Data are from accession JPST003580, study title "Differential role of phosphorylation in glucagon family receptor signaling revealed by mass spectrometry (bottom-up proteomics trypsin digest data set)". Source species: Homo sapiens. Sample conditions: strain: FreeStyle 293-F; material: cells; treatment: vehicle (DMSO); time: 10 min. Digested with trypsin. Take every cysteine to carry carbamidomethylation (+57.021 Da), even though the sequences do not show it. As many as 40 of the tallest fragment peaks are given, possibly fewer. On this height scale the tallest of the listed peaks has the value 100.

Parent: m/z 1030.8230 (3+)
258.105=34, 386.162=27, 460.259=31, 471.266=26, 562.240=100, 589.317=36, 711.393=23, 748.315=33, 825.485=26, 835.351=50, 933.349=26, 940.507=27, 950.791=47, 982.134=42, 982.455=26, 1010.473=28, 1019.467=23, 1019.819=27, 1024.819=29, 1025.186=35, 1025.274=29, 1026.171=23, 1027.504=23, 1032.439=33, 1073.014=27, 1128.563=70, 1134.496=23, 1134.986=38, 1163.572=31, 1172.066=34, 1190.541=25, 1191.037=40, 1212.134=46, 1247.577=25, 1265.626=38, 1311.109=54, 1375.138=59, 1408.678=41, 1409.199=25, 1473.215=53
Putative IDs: {"EIVQQLIDEYHAATRPDYISWGTQEQ": "60%", "anything else": "40%"}
Annotated peaks: {"y2-18": 258.105, "y3-18": 386.162, "y5": 562.240, "b6": 711.393, "y6": 748.315, "y7": 835.351, "precursor-18^3": 1024.819, "b19^2": 1128.563, "b20-17^2": 1163.572, "b20^2": 1172.066, "y20^2": 1190.541, "y20^2 13C": 1191.037, "y22^2": 1311.109, "y23^2": 1375.138}